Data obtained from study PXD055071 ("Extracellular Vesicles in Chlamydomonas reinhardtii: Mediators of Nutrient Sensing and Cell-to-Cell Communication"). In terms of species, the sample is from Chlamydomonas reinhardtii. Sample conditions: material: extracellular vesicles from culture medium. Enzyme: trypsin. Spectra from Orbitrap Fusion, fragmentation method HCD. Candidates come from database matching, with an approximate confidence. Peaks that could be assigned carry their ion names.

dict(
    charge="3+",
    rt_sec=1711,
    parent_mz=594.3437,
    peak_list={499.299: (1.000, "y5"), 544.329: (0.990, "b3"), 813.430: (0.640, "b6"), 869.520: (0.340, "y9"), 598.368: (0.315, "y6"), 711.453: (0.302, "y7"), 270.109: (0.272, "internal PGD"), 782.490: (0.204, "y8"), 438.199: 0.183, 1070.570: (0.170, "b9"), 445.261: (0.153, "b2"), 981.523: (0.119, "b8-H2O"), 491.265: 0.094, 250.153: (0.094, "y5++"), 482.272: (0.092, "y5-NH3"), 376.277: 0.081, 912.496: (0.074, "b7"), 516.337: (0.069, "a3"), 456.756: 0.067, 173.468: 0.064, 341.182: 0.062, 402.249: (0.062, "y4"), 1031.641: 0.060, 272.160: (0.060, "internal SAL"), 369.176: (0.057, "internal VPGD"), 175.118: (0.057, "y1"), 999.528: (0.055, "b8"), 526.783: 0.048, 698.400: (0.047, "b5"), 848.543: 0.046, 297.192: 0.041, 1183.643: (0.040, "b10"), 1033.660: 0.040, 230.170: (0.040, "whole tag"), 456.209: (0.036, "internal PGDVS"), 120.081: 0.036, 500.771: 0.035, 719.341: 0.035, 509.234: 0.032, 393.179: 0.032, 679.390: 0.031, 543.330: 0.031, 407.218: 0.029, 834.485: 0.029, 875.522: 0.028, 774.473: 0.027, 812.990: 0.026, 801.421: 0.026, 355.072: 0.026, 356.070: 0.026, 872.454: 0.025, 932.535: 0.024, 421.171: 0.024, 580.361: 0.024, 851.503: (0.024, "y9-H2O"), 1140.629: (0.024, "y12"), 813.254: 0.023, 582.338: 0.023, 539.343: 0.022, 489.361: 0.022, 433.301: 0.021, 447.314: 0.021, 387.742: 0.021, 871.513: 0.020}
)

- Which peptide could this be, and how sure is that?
  [+229.1629]-NTVPGDVSALVPGGLR
Confidence in the match: 0.99

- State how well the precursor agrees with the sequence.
  The theoretical m/z is 594.3421, which gives an error of +2.6 ppm.

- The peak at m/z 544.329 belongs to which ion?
  The annotation at m/z 544.329 is b3, which stands for the first 3 residues (NTV), charge 1+.

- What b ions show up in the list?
  b2, b3, b5, b6, b7, b8, b9 and b10.